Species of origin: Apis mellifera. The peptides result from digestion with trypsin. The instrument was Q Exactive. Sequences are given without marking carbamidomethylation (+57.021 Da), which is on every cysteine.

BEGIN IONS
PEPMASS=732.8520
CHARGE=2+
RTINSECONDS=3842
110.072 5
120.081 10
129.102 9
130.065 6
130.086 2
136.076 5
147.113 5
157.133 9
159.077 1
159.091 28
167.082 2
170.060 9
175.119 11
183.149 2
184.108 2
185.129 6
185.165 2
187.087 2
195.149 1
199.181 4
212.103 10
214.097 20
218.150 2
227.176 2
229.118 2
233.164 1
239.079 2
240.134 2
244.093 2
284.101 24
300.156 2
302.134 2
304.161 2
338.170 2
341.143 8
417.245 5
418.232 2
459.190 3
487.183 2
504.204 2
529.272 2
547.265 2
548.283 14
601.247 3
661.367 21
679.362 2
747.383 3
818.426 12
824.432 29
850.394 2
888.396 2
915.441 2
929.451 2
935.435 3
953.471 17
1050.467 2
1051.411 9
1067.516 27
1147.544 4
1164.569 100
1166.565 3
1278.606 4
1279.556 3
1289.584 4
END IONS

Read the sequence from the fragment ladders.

With m/z 732.8520 and charge 2+, the precursor has a neutral mass of 1463.689 Da.

Beginning at water plus a proton (19.018), read the y ions from the C-terminus:
y1 175.119: +156.101 = R
y2 304.161: +129.042 = E
y3 417.245: +113.084 = L/I
y4 548.283: +131.038 = M
y5 661.367: +113.084 = L/I
y6 824.432: +163.065 = Y
y7 953.471: +129.039 = E
y8 1067.516: +114.045 = N
y9 1164.569: +97.053 = P
y10 1278.606: +114.037 = N
Going from the last y ion to the whole peptide (MH+): 186.09 = W

The peptide WNPNEYLMIER is the match, with a theoretical mass of 1463.687 Da. The steps do not tell L from I, so the letters chosen there are not shown by the ladders.

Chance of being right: 99%
Interpreted peaks: 136.076 imm Y; 159.091 imm W; 175.119 y1+; 184.108 int(NP-CO); 212.103 int(NP); 244.093 int(NE); 284.101 b2-NH3+; 304.161 y2+; 341.143 int(PNE); 417.245 y3+; 504.204 int(PNEY); 548.283 y4+; 661.367 y5+; 824.432 y6+; 953.471 y7+; 1067.516 y8+; 1147.544 y9-NH3+; 1164.569 y9+; 1278.606 y10+